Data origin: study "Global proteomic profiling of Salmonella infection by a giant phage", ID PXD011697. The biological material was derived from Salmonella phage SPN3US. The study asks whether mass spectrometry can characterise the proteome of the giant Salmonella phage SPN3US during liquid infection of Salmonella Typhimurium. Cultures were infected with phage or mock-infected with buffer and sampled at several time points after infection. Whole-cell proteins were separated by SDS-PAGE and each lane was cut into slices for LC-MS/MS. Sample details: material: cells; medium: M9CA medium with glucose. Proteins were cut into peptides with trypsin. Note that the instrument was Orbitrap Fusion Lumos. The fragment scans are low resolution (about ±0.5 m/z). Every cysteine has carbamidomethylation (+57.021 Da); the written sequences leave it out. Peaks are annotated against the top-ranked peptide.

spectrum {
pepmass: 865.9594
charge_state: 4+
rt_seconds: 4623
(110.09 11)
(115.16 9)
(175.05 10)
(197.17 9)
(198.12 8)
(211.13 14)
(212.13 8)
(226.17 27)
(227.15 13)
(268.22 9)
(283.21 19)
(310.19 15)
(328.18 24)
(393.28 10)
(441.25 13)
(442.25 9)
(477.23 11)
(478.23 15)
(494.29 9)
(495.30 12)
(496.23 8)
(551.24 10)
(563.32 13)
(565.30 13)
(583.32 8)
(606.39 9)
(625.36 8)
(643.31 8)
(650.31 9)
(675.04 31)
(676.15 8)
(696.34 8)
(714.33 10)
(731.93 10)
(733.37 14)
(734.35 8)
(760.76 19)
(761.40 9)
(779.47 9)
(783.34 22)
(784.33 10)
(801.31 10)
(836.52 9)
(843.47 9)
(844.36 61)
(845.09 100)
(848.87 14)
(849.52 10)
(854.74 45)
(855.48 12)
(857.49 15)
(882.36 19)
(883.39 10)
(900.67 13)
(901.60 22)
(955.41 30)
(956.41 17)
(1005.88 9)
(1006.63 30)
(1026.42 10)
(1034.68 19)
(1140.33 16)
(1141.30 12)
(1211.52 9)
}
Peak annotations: y15++ = 844.36, y24+++ = 854.74, y12++ = 675.04, y8+ = 955.41, b3+ = 328.18, b8-H2O+ = 783.34, y19++ = 1034.68, y8+ iso1 = 956.41, y21++ = 1140.33, b3-H2O+ = 310.19, y8++ = 478.23, b2-H2O+ = 211.13, b4+ = 441.25, immonium H = 110.09, b8+ = 801.31, y9+ = 1026.42, y1+ = 175.05, b7+ = 714.33, b8-H2O+ iso1 = 784.33, y5+ = 650.31, y11+ = 1211.52, y11++ = 606.39, b6+ = 643.31, b7-H2O+ = 696.34, b6-H2O+ = 625.36
Plausible peptides:
#1 MPVITTASVPQGPNGPLIPEIHANAPHAQYIAR (0.99)
Theoretical neutral mass: 3459.8085 Da | Mass error: -0.0 ppm | Explained intensity: 43%